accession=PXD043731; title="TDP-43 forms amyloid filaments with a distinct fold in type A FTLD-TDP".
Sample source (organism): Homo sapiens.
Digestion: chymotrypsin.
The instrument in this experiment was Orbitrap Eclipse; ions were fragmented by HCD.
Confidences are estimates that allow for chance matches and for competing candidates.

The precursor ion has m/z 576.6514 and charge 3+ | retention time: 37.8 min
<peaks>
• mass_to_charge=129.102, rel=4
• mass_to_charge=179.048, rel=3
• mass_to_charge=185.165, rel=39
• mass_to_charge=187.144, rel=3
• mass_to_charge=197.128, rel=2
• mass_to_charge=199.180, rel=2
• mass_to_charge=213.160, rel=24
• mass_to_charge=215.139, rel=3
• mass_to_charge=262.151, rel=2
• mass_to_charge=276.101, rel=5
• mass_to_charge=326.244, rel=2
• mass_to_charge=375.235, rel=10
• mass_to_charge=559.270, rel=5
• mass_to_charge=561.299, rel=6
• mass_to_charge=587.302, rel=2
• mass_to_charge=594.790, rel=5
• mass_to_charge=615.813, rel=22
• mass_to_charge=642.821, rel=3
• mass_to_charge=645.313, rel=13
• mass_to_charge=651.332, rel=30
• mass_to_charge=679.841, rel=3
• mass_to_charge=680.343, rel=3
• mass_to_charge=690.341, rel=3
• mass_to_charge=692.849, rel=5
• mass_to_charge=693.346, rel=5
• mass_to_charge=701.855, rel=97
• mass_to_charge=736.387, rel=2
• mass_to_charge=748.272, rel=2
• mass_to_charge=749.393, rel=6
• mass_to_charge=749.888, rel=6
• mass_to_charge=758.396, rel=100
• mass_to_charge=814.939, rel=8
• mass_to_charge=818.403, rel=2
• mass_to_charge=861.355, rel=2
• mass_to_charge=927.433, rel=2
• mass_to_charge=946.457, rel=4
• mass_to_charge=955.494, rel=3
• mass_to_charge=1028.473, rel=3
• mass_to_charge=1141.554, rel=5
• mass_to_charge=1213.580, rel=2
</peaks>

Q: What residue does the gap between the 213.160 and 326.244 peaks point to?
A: The gap comes to 113.084. The residue that fits is leucine or isoleucine (L/I), residue mass 113.084.

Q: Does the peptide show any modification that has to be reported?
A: No, there is none to report.

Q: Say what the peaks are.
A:
m/z 375.235: y3
m/z 561.299: y5
m/z 690.341: y6
m/z 818.403: y7
m/z 946.457: y8
m/z 587.302: y10^2
m/z 615.813: y11^2
m/z 651.332: y12^2
m/z 701.855: y13^2
m/z 758.396: y14^2
m/z 814.939: y15^2
m/z 213.160: b2
m/z 326.244: b3
m/z 642.821: y12-NH3^2
m/z 692.849: y13-H2O^2
m/z 693.346: y13-NH3^2
m/z 749.393: y14-H2O^2
m/z 749.888: y14-NH3^2
m/z 185.165: a2
m/z 187.144: IT-CO internal
m/z 197.128: IT-H2O internal
m/z 215.139: IT internal

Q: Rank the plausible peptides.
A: {"VIITAGARQQEGESRL": "99%"}

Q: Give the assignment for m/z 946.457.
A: The ion at m/z 946.457 is y8, corresponding to the last 8 residues (QQEGESRL), charge 1+.